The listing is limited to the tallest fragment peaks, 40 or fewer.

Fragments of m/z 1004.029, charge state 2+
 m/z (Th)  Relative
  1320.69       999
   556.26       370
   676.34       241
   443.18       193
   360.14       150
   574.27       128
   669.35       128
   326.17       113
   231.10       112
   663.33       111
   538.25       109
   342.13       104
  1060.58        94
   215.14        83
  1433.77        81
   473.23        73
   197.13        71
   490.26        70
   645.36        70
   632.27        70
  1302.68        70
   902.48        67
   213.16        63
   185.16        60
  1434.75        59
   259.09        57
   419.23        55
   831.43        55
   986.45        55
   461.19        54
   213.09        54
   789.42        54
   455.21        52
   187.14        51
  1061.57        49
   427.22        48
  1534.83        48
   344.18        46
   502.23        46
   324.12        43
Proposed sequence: ITEETIPYGTLIWATGNK
Confidence: very strong, 99%
Formula: C92H143N21O29; Share of listed intensity explained: 77%; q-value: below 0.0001; Order not shown by the fragments: I1-T2, P7-Y8, G9-L11, T15-K18
Fragment matches: y12 1320.69, b5-H2O 556.26, y6 676.34, TEE internal 360.14, b5 574.27, b6-H2O 669.35, b3-H2O 326.17, TE internal 231.10, TEE-H2O internal 342.13, y10 1060.58, b2 215.14, y13 1433.77, b4 473.23, b2-H2O 197.13, y5 490.26, PYGTLI internal 645.36, y12-H2O 1302.68, EE internal 259.09, y4 419.23, TEET internal 461.19, TE-H2O internal 213.09, y7 789.42, b4-H2O 455.21, a2 187.14, y14 1534.83, b3 344.18

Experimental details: Proteolysis: trypsin. Acquired with HCD fragmentation.